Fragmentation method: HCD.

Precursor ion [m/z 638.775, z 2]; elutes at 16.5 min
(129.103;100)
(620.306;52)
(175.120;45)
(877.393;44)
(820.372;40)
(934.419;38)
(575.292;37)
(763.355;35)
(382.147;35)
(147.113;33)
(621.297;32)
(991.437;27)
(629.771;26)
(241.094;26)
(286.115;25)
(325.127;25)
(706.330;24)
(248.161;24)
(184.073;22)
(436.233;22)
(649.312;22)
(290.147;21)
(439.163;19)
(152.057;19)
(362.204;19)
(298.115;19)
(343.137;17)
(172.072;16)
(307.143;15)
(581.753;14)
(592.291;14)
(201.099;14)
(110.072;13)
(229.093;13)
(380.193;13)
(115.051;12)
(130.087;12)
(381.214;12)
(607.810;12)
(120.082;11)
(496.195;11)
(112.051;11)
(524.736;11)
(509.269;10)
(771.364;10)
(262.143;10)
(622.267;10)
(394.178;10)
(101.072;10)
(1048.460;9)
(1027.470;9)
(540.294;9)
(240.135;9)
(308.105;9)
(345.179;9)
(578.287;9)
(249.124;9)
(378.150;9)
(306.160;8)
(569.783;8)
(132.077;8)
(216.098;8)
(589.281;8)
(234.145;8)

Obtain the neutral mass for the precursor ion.
M = (m/z − 1.00728) × 2 = 1275.535 Da.

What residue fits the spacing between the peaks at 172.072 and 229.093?
Taking the difference yields 57.021, in agreement with glycine (G), residue mass 57.021.

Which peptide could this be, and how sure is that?
GGGGGGGGGGGGGGTAMR, 99%

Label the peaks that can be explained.
b2 = 115.051, b3 = 172.072, y1 = 175.120, a4 = 201.099, GGT internal = 216.098, b4 = 229.093, b5 = 286.115, y2 = 306.160, b6-H2O = 325.127, b6 = 343.137, b7-H2O = 382.147, b8-H2O = 439.163, b9-H2O = 496.195, y14^2+ = 524.736, y16^2+ = 581.753, y6 = 592.291, precursor-H2O^2+ = 629.771, y7 = 649.312, y8 = 706.330, y9 = 763.355, y10 = 820.372, y11 = 877.393, y12 = 934.419, y13 = 991.437, y14 = 1048.460

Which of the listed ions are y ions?
y1, y2, y6, y7, y8, y9, y10, y11, y12, y13, y14 and y16.

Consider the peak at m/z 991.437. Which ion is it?
Ion y13 is the peak at m/z 991.437: the last 13 residues (GGGGGGGGGTAMR), charge 1+.